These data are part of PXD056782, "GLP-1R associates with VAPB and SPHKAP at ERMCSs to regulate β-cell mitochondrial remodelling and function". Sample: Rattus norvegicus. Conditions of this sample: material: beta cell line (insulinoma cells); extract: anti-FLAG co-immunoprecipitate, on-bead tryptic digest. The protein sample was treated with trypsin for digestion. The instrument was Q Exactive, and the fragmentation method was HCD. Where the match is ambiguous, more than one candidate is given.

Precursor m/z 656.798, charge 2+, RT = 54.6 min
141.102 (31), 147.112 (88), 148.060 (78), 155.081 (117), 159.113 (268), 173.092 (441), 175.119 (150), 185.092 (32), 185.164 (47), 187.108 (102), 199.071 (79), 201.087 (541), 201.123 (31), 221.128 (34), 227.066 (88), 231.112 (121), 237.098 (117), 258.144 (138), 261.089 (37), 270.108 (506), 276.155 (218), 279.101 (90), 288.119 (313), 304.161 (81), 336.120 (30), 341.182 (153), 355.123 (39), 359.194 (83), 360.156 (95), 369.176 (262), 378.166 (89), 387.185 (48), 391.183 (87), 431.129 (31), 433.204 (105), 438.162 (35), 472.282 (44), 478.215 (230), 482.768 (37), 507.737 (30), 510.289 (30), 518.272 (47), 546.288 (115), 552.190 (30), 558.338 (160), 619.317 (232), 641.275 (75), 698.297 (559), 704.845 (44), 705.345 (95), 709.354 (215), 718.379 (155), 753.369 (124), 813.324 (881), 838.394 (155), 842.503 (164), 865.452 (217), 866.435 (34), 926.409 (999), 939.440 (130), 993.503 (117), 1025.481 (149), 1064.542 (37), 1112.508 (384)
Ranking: {"AESVIDGYSDEK": "confident"}
Modified residues: none | Chemical formula: C55H85N13O24 | Intensity explained: 62% | Bond coverage: 10 of 11 | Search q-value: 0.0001 | Protein's organism: Rattus norvegicus
Marked peaks:
mz,ion
147.112,y1
159.113,internal SV-28
173.092,a2
187.108,internal SV
201.087,b2
258.144,y2-18
270.108,b3-18
276.155,y2
288.119,b3
336.120,internal DGY
359.194,a4
369.176,b4-18
387.185,b4
391.183,y3
478.215,y4
641.275,y5
698.297,y6
813.324,y7
926.409,y8
1025.481,y9
1112.508,y10